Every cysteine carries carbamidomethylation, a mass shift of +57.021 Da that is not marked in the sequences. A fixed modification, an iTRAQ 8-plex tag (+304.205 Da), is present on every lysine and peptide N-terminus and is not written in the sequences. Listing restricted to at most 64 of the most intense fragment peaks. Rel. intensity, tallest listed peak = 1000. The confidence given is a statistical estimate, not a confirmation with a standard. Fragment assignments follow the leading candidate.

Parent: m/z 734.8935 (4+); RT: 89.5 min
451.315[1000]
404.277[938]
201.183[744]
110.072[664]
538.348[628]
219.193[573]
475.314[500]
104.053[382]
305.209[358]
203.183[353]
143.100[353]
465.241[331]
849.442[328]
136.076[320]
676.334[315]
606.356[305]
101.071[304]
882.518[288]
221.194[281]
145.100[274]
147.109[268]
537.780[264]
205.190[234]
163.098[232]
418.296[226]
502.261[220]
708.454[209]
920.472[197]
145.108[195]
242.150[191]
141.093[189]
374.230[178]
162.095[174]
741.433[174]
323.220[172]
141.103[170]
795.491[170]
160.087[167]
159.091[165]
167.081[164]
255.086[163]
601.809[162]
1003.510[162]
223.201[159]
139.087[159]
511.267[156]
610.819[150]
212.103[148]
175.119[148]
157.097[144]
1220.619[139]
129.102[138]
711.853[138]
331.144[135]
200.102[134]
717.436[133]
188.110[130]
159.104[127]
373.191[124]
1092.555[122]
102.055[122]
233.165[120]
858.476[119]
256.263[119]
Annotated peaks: 451.32 -> y1, 538.35 -> y2, 708.45 -> y4, 795.49 -> y5, 882.52 -> y6, 404.28 -> b1, 475.31 -> b2, 606.36 -> b3, 849.44 -> b5, 920.47 -> b6, 1092.56 -> b8, 1220.62 -> b9, 1003.51 -> b7-H2O, 331.14 -> int. AMQ, 373.19 -> int. MLQ, 101.07 -> Q immonium, 104.05 -> M immonium, 305.21 -> tag ion
Possible identities:
1) VAMQDATAQMAMLQFISSGLSK (99%)
Elemental formula: C113[13C]14H214N32[15N]2O38S3
Calculated mass: 2935.5431 Da
Error: +0.6 ppm
Matched intensity: 38%
Precursor neutral mass: 2935.545 Da
Order not fixed by the main ion series: Q4-D5, T7-A8, M10-I16, G19-L20

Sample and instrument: Organism(s): Homo sapiens. Recorded for this sample: material: uterosacral ligament connective tissue. Protease used: trypsin. The mass spectrometer was Q Exactive.